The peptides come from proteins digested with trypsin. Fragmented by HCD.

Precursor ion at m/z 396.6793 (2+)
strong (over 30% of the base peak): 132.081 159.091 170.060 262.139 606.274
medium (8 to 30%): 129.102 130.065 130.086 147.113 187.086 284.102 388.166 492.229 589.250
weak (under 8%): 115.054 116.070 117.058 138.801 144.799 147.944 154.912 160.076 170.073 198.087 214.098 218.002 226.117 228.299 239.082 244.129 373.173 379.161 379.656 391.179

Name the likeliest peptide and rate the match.
WNTEDK [near certain]

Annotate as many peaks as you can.
* 147.113 = y1
* 262.139 = y2
* 391.179 = y3
* 492.229 = y4
* 606.274 = y5
* 129.102 = y1-H2O
* 130.086 = y1-NH3
* 244.129 = y2-H2O
* 373.173 = y3-H2O
* 589.250 = y5-NH3
* 284.102 = b2-NH3
* 388.166 = p-NH3^2
* 159.091 = imm. W

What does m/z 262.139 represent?
Peak at m/z 262.139, assigned y2: the last 2 residues (DK), charge 1+.

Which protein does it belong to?
Phosphoglycerate kinase 1 (PGK1, P00558), residues 383 to 388 (not unique: other genes encoding it, 1).